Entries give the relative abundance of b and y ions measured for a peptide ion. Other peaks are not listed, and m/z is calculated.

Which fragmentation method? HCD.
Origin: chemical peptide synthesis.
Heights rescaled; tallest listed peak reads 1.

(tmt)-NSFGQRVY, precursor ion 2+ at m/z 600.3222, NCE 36
182.081;0.100 y1
281.150;0.060 y2
344.213;0.230 b1
431.245;0.350 b2
437.251;0.070 y3
460.251;1.000 b6++
509.785;0.190 b7++
578.314;0.640 b3
622.331;0.160 y5
635.335;0.400 b4
763.394;0.440 b5
769.399;0.200 y6
856.431;0.340 y7

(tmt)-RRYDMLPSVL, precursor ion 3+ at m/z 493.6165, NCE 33
132.102;0.300 y1
231.170;0.060 y2
410.735;0.220 b4++
415.255;0.010 y4
476.255;0.060 b5++
532.797;0.280 b6++
581.324;0.050 b7++
624.840;1.000 b8++
674.374;0.260 b9++

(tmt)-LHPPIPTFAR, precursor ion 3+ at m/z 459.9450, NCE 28
175.119;0.040 y1
240.660;0.070 b2++
289.187;0.300 b3++
296.166;0.180 y5++
337.713;0.050 b4++
343.254;0.210 b1
393.224;0.030 y3
394.255;0.320 b5++
401.235;0.040 y7++
449.761;0.860 y8++
480.313;1.000 b2
494.272;0.060 y4
577.366;0.020 b3
591.325;0.730 y5
704.409;0.040 y6
787.503;0.030 b5
801.462;0.140 y7
898.515;0.020 y8

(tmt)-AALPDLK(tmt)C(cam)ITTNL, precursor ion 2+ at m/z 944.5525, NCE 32
246.145;0.020 y2
301.207;0.270 b1
347.193;0.020 y3
372.244;0.590 b2
448.240;0.010 y4
485.328;1.000 b3
584.379;0.160 b7++
664.394;0.270 b8++
697.408;0.410 b5
702.392;0.060 y10++
720.936;0.400 b9++
771.460;0.380 b10++
810.492;0.050 b6
821.984;0.260 b11++
879.005;0.410 b12++
1078.613;0.060 y7
1167.750;0.020 b7
1191.697;0.170 y8
1306.724;0.020 y9
1403.777;0.310 y10
1587.898;0.040 y12

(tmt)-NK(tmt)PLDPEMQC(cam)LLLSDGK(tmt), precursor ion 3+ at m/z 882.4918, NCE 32
351.239;0.029 b2++
376.276;0.074 y1
433.297;0.250 y2
456.308;0.015 b4++
513.821;1.000 b5++
548.324;0.103 y3
626.869;0.132 b7++
635.356;0.353 y4
692.389;0.088 b8++
701.471;0.044 b2
748.440;0.309 y5
756.418;0.177 b9++
836.434;0.309 b10++
861.524;0.206 y6
892.976;0.279 b11++
911.608;0.015 b4
949.518;0.191 b12++
974.608;0.074 y7
1006.060;0.059 b13++
1026.635;0.191 b5
1107.089;0.015 b15++
1134.639;0.059 y8
1252.730;0.029 b7
1262.698;0.029 y9
1383.771;0.015 b8
1393.738;0.015 y10
1511.829;0.015 b9
1619.833;0.103 y12

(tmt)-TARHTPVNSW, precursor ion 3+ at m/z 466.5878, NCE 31
205.097;0.230 y1
279.682;0.010 b3++
292.129;0.140 y2
331.218;0.020 b1
348.211;0.020 b4++
398.735;0.070 b5++
447.261;0.050 b6++
496.796;0.350 b7++
553.817;1.000 b8++
558.356;0.030 b3
597.333;0.270 b9++
796.463;0.030 b5

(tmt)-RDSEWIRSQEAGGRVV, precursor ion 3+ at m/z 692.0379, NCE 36
217.155;0.286 y2
251.153;0.143 b2++
359.190;0.286 b4++
386.271;0.429 b1
452.230;0.143 b5++
487.299;0.286 y5
501.298;0.429 b2
508.772;0.143 b6++
558.336;0.714 y6
586.822;0.429 b7++
630.338;0.286 b8++
679.370;1.000 y12++
687.378;0.429 y7
717.373;0.429 b4
758.889;0.286 b10++
787.408;0.714 y14++
815.437;0.286 y8
822.918;0.143 b12++
844.921;0.571 y15++
851.429;0.429 b13++
902.469;0.714 y9
903.452;0.429 b5

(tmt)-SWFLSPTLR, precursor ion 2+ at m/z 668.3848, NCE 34
175.119;1.000 y1
288.203;0.090 y2
317.202;0.600 b1
389.251;0.010 y3
486.303;0.150 y4
503.282;0.270 b2
573.336;0.200 y5
650.350;0.310 b3
686.420;0.180 y6
763.434;0.260 b4
833.488;0.170 y7
850.466;0.340 b5
1019.567;0.160 y8
1048.567;0.110 b7
1161.651;0.060 b8

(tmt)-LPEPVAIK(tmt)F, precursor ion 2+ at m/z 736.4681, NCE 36
343.254;0.920 b1
440.307;0.030 b2
452.297;0.060 y6++
523.344;0.360 y2
565.345;0.020 y8++
569.350;0.240 b3
636.428;0.240 y3
653.929;0.080 b8++
666.402;0.020 b4
707.465;0.380 y4
765.471;0.090 b5
806.534;0.060 y5
836.508;0.110 b6
903.586;0.680 y6
949.592;0.080 b7
1032.629;0.060 y7
1129.682;1.000 y8

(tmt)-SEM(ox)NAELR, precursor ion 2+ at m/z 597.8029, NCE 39
175.119;0.470 y1
288.203;1.000 y2
317.202;0.100 b1
417.246;0.030 y3
446.245;0.140 b2
488.283;0.030 y4
593.280;0.040 b3
602.326;0.060 y5
707.323;0.050 b4
749.361;0.010 y6
778.360;0.040 b5
907.403;0.110 b6
1020.487;0.020 b7

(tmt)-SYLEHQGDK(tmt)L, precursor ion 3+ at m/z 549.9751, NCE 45
132.102;0.020 y1
317.202;0.430 b1
430.229;0.110 b5++
463.766;0.020 y6++
480.266;1.000 b2
489.360;0.510 y2
494.258;0.020 b6++
580.283;0.020 b8++
593.350;0.740 b3
604.387;0.070 y3
661.408;0.390 y4
722.392;0.870 b4
789.467;0.130 y5
859.451;0.050 b5
926.526;0.020 y6

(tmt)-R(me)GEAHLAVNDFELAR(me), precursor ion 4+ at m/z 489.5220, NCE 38
189.135;0.120 y1
260.172;0.070 y2
265.487;0.040 b5+++
293.679;0.030 b3++
303.182;0.040 b6+++
326.861;0.040 b7+++
329.198;0.060 b4++
373.256;0.150 y3
397.727;1.000 b5++
436.240;0.010 b10+++
454.269;0.290 b6++
489.788;0.310 b7++
502.298;0.160 y4
539.322;0.040 b8++
586.351;0.020 b3
596.343;0.030 b9++
649.367;0.070 y5
653.857;0.060 b10++
657.388;0.040 b4
764.394;0.050 y6
794.447;0.050 b5
878.437;0.040 y7

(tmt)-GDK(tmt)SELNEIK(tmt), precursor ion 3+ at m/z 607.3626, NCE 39
287.192;0.070 b1
376.276;1.000 y1
380.242;0.080 b3++
402.219;0.670 b2
423.758;0.150 b4++
487.790;0.030 y6++
488.279;0.810 b5++
489.360;0.540 y2
544.821;0.250 b6++
601.843;0.390 b7++
618.402;0.250 y3
666.364;0.650 b8++
709.935;0.220 y8++
722.906;0.110 b9++
732.445;0.330 y4
767.448;0.020 y9++
845.529;0.170 y5
974.572;0.040 y6
975.551;0.080 b5
1061.604;0.060 y7
1088.635;0.030 b6
1202.678;0.020 b7
1331.721;0.020 b8

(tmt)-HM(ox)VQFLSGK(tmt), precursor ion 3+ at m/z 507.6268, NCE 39
184.118;0.030 b1++
257.636;0.470 b2++
260.668;0.020 y3++
307.170;0.230 b3++
367.229;0.330 b1
371.199;0.550 b4++
376.276;0.130 y1
433.297;0.380 y2
444.734;0.060 b5++
514.265;0.250 b2
520.329;1.000 y3
613.333;0.290 b3
633.413;0.270 y4
741.392;0.140 b4
780.482;0.150 y5
888.460;0.030 b5
908.540;0.010 y6